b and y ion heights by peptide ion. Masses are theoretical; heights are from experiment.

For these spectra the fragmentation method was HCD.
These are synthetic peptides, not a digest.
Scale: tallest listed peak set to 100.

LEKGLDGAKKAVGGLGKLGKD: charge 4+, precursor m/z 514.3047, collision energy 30
(134.045,9) y1
(243.134,30) b2
(309.184,9) y6(2+)
(319.161,9) y3
(381.568,4) y12(3+)
(422.748,4) y9(2+)
(432.245,13) y4
(466.952,43) y15(3+)
(472.282,4) y10(2+)
(479.952,4) b15(3+)
(505.295,13) y16(3+)
(507.801,9) y11(2+)
(520.809,4) b10(2+)
(541.658,4) b17(3+)
(556.327,4) b11(2+)
(560.340,22) y5
(561.997,43) y18(3+)
(571.848,9) y12(2+)
(598.360,4) b19(3+)
(604.695,100) y19(3+)
(617.362,22) y6
(641.058,9) b20(3+)
(647.709,26) y20(3+)
(656.361,13) b6
(662.883,9) b14(2+)
(842.491,4) y18(2+)
(844.489,9) y9

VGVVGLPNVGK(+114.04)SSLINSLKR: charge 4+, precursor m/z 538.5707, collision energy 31
(157.097,16) b2
(175.119,9) y1
(256.166,27) b3
(303.214,3) y2
(309.190,5) y5(2+)
(355.234,4) b4
(422.274,3) y7(2+)
(503.330,7) y4
(509.306,5) y9(2+)
(542.981,86) y14(3+)
(580.676,4) y15(3+)
(617.373,25) y5
(658.886,26) y11(2+)
(708.420,12) y12(2+)
(730.457,12) y6
(765.442,14) y13(2+)
(813.968,100) y14(2+)
(870.510,6) y15(2+)
(899.021,16) y16(2+)
(930.573,4) y8
(948.555,6) y17(2+)
(1017.605,14) y9
(1316.765,4) y11

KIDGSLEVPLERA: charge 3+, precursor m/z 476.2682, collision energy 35
(246.156,4) y2
(293.171,57) y5(2+)
(342.706,1) y6(2+)
(357.213,3) b3
(375.199,12) y3
(488.283,24) y4
(501.267,7) b5
(585.336,100) y5
(614.351,14) b6
(684.404,5) y6
(743.393,33) b7
(813.446,1) y7
(842.462,4) b8

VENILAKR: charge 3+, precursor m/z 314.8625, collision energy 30
(175.119,57) y1
(187.629,1) y3(2+)
(229.118,9) b2
(244.171,6) y4(2+)
(300.713,7) y5(2+)
(303.214,14) y2
(343.161,8) b3
(357.735,5) y6(2+)
(374.251,76) y3
(422.256,3) y7(2+)
(456.245,1) b4
(487.335,100) y4
(600.419,29) y5
(714.462,5) y6

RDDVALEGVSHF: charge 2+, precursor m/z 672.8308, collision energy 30
(166.086,38) y1
(272.135,5) b2
(303.145,85) y2
(335.680,3) b6(2+)
(387.162,27) b3
(390.177,56) y3
(400.201,4) b7(2+)
(428.712,6) b8(2+)
(478.246,6) b9(2+)
(486.231,8) b4
(521.762,8) b10(2+)
(546.267,23) y5
(557.268,11) b5
(590.291,53) b11(2+)
(670.352,18) b6
(675.310,7) y6
(788.394,3) y7
(799.394,35) b7
(856.416,26) b8
(859.431,4) y8
(955.484,60) b9
(958.499,5) y9
(1042.516,100) b10

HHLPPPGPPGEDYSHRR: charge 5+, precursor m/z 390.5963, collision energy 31
(175.119,30) y1
(194.608,2) b3(2+)
(234.643,1) y3(2+)
(243.135,72) b4(2+)
(275.125,18) b2
(278.159,14) y4(2+)
(291.661,48) b5(2+)
(340.187,5) b6(2+)
(359.691,44) y5(2+)
(368.698,36) b7(2+)
(388.209,60) b3
(405.195,5) y10(3+)
(417.204,19) y6(2+)
(481.726,7) y7(2+)
(485.262,27) b4
(510.236,43) y8(2+)
(558.763,100) y9(2+)
(582.315,2) b5
(607.289,2) y10(2+)
(635.800,5) y11(2+)
(684.326,5) y12(2+)
(718.374,5) y5
(736.389,7) b7

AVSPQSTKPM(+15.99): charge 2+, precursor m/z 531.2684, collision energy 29
(171.113,17) b2
(258.145,11) b3
(263.106,9) y2
(354.173,4) y6(2+)
(391.201,4) y3
(402.700,100) y7(2+)
(446.216,42) y8(2+)
(492.249,6) y4
(579.281,25) y5
(707.339,13) y6
(804.392,25) y7
(891.424,16) y8

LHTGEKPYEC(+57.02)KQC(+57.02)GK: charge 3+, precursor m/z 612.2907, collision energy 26
(147.113,1) y1
(251.150,48) b2
(352.198,8) b3
(364.165,2) y3
(390.678,4) y6(2+)
(463.740,1) b8(2+)
(492.223,2) y4
(528.261,1) b9(2+)
(538.262,2) b5
(585.258,6) y9(2+)
(608.277,2) b10(2+)
(649.305,4) y10(2+)
(672.324,1) b11(2+)
(742.337,16) y12(2+)
(780.349,3) y6
(792.861,100) y13(2+)
(861.390,2) y14(2+)
(909.392,1) y7
(1072.455,1) y8
(1169.508,4) y9

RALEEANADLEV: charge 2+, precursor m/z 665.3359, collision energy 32
(118.086,4) y1
(247.129,3) y2
(335.680,4) b6(2+)
(341.230,4) b3
(392.701,4) b7(2+)
(428.220,4) b8(2+)
(470.272,7) b4
(599.315,14) b5
(670.352,12) b6
(784.395,15) b7
(855.432,7) b8
(970.459,100) b9
(1083.543,20) b10
(1212.585,6) b11

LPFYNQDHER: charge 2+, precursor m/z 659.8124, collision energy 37
(175.119,36) y1
(211.144,31) b2
(304.162,13) y2
(358.213,7) b3
(399.678,6) y6(2+)
(441.220,99) y3
(481.210,14) y7(2+)
(521.276,2) b4
(554.744,13) y8(2+)
(556.247,21) y4
(603.270,27) y9(2+)
(684.306,23) y5
(798.349,64) y6
(878.404,1) b7
(961.412,100) y7
(1108.481,72) y8
(1205.533,14) y9

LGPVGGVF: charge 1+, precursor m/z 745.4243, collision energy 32
(166.086,13) y1
(265.155,13) y2
(268.166,60) b3
(367.234,34) b4
(379.198,10) y4
(424.255,27) b5
(481.277,50) b6
(575.319,100) y6
(580.345,58) b7
(632.340,33) y7

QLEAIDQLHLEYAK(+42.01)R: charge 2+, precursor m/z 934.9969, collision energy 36
(175.119,47) y1
(242.150,51) b2
(371.193,40) b3
(416.262,22) y3
(479.759,20) y7(2+)
(579.325,63) y4
(708.367,49) y5
(821.452,83) y6
(958.510,100) y7
(1071.595,21) y8
(1199.653,44) y9
(1314.680,82) y10

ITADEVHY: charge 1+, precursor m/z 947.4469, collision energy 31
(215.139,4) b2
(319.140,100) y2
(401.203,8) b4
(418.208,13) y3
(530.246,12) b5
(547.251,5) y4
(629.314,7) b6
(662.278,4) y5
(733.315,4) y6
(766.373,14) b7
(834.363,4) y7